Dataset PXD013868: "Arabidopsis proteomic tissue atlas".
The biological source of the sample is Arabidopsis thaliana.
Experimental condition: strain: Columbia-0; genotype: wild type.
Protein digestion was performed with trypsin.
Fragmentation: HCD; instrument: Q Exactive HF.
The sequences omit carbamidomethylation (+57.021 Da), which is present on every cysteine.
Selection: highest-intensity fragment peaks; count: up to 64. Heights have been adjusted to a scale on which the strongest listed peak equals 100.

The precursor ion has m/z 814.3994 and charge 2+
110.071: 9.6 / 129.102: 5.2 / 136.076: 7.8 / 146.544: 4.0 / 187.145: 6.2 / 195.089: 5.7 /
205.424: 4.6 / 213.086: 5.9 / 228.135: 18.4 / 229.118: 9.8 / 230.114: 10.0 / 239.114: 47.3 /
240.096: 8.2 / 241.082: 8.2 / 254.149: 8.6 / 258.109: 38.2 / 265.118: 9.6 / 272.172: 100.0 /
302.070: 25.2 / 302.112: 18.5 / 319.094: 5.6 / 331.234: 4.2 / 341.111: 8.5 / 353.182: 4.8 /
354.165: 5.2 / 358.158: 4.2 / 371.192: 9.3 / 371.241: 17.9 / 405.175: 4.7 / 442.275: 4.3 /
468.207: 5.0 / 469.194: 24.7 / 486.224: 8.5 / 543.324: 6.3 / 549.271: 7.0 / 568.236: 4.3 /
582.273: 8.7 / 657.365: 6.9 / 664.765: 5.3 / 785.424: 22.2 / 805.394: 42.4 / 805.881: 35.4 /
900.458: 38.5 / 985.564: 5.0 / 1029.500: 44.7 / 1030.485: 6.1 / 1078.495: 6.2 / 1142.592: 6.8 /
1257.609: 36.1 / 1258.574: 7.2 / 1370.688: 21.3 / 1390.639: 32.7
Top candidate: QEIDLEDQNTAVPR
Estimated probability: 0.99
Mods: none; Mass error: -0.4 ppm; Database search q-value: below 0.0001; Order not shown by the fragments: Q1-E2, P13-R14
Identified fragments:
110.071: 9.6 none / 129.102: 5.2 none / 136.076: 7.8 none / 146.544: 4.0 none / 187.145: 6.2 none / 195.089: 5.7 none /
205.424: 4.6 none / 213.086: 5.9 none / 228.135: 18.4 none / 229.118: 9.8 internal-ID / 230.114: 10.0 a2 / 239.114: 47.3 none /
240.096: 8.2 b2-H2O / 241.082: 8.2 b2-NH3 / 254.149: 8.6 none / 258.109: 38.2 b2 / 265.118: 9.6 none / 272.172: 100.0 y2 /
302.070: 25.2 none / 302.112: 18.5 none / 319.094: 5.6 none / 331.234: 4.2 none / 341.111: 8.5 none / 353.182: 4.8 b3-H2O /
354.165: 5.2 b3-NH3 / 358.158: 4.2 internal-EID / 371.192: 9.3 b3 / 371.241: 17.9 y3 / 405.175: 4.7 none / 442.275: 4.3 y4 /
468.207: 5.0 b4-H2O / 469.194: 24.7 b4-NH3 / 486.224: 8.5 b4 / 543.324: 6.3 y5 / 549.271: 7.0 none / 568.236: 4.3 none /
582.273: 8.7 b5-NH3 / 657.365: 6.9 y6 / 664.765: 5.3 none / 785.424: 22.2 y7 / 805.394: 42.4 parent-H2O^2 / 805.881: 35.4 parent-NH3^2 /
900.458: 38.5 y8 / 985.564: 5.0 none / 1029.500: 44.7 y9 / 1030.485: 6.1 none / 1078.495: 6.2 none / 1142.592: 6.8 y10 /
1257.609: 36.1 y11 / 1258.574: 7.2 none / 1370.688: 21.3 y12 / 1390.639: 32.7 none